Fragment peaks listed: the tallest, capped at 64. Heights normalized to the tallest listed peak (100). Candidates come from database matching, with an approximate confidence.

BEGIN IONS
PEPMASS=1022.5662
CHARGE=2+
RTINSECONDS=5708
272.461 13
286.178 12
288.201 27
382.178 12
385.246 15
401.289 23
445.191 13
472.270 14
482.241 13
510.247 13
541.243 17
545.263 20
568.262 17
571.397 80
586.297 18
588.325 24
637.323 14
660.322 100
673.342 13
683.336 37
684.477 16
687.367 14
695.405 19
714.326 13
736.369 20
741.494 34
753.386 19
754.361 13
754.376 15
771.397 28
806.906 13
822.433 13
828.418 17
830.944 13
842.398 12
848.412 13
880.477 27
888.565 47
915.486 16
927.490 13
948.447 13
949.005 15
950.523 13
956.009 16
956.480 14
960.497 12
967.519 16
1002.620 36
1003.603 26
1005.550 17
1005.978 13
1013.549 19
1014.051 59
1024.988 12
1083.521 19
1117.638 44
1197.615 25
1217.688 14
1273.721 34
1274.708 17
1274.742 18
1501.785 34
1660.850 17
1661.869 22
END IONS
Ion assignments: 286.178 is b3 | 288.201 is y2 | 385.246 is b4 | 401.289 is y3 | 472.270 is b5 | 571.397 is y5 | 683.336 is b7-NH3 | 684.477 is y6 | 741.494 is y7 | 753.386 is b8-H2O | 754.376 is b8-NH3 | 771.397 is b8 | 828.418 is b9 | 888.565 is y8 | 915.486 is y18++ | 927.490 is b10 | 1002.620 is y9 | 1013.549 is precursor-H2O++ | 1014.051 is precursor-NH3++ | 1117.638 is y10 | 1273.721 is y12
Peptide call: LTAVSNNAGVDNFGLGLLLR [99%]
Mods: none; Calculated monoisotopic mass: 2043.1113 Da; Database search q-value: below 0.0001; Protein: Succinyl-CoA:3-ketoacid coenzyme A transferase 1, mitochondrial (OXCT1, P55809); Position in protein: 85-104; Taxon: Homo sapiens; Residues whose order the peaks leave open: L1-T2, N6-A8, G16-L17, L19-R20

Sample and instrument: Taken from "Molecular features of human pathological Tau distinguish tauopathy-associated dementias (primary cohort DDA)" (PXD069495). Species of origin: Homo sapiens. Sample conditions: material: cerebral cortex; clinical group: chronic traumatic encephalopathy; extract: sarkosyl-insoluble fraction. Enzymatic digestion was performed using trypsin. Acquisition was done on timsTOF Pro.